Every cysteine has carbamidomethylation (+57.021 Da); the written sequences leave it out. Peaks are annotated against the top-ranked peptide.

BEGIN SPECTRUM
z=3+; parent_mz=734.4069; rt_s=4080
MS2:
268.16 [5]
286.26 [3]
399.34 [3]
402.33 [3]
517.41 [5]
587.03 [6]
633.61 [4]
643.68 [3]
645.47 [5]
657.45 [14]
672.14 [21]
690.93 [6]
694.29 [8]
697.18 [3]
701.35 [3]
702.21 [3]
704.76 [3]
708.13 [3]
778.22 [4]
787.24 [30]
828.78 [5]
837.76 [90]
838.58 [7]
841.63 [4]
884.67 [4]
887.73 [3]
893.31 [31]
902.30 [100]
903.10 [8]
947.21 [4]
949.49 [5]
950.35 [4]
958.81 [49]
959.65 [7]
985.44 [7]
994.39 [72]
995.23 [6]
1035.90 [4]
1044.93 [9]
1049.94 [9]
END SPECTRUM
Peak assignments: 402.33 = y3 +INR | 517.41 = y4 +D | 645.47 = y5 +K | 887.73 = y7 +EI | 587.03 = y10^2+ +TIA | 643.68 = y11^2+ +L | 672.14 = y12^2+ +G | 787.24 = y14^2+ +ET | 837.76 = y15^2+ +T | 902.30 = y16^2+ +E | 994.39 = y18^2+ +AL | 1044.93 = y19^2+ +T | 286.26 = b3 +LTA | 399.34 = b4 +L | 893.31 = y16-18^2+ | 958.81 = y17^2+ or y8
Candidate: LTALETETGLTIAEIKDINR [99%]
Mods: none
Precursor error: +1.7 ppm
Backbone bonds with an ion: 13 of 19

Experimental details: The peptides result from digestion with trypsin. Fragment tolerance: 0.5 m/z.